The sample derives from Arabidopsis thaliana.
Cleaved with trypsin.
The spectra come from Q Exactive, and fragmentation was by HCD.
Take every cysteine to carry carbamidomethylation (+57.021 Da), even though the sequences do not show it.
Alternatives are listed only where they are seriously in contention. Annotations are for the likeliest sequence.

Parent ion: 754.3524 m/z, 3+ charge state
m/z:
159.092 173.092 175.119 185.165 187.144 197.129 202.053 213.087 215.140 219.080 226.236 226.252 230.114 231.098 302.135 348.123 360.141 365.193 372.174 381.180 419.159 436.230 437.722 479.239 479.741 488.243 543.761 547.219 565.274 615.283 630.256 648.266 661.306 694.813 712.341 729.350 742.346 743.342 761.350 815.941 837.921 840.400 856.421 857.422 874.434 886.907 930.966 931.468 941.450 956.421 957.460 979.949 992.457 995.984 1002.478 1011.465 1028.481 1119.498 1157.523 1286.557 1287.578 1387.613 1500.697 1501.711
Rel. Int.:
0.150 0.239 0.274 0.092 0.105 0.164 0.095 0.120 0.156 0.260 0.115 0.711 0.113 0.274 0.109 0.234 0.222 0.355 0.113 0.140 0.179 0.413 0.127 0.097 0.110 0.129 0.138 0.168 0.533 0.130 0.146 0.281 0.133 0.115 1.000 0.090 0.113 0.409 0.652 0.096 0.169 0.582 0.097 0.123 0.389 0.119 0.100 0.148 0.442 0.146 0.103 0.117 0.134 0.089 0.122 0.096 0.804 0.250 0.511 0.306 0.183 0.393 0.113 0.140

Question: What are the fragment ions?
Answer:
- 175.12: y1 +R
- 365.19: y2 +W(kyn)
- 436.23: y3 +A
- 565.27: y4 +E
- 712.34: y5 +F
- 840.40: y6 +Q
- 941.45: y7 +T
- 1028.48: y8 +S
- 1157.52: y9 +E
- 1286.56: y10 +E
- 1387.61: y11 +T
- 1500.70: y12 +I
- 957.46: y16^2
- 219.08: b2 +AM(ox)
- 348.12: b3 +E
- 419.16: b4 +A
- 547.22: b5 +Q
- 648.27: b6 +T
- 761.35: b7 +I
- 874.43: b8 +I
- 742.35: y12-NH3^2
- 630.26: b6-H2O
- 743.34: b7-H2O
- 856.42: b8-H2O
- 187.14: internal TI-CO
- 197.13: internal TI-H2O
- 213.09: internal TE-H2O
- 215.14: internal TI
- 230.11: internal QT
- 231.10: internal TE
- 360.14: internal TEE
- 159.09: Imm-W
- 1501.71: y12+i

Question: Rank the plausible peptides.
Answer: AM(ox)EAQTIITEESTQFEAW(kyn)R
Chance of being right: 0.90
Also possible: none close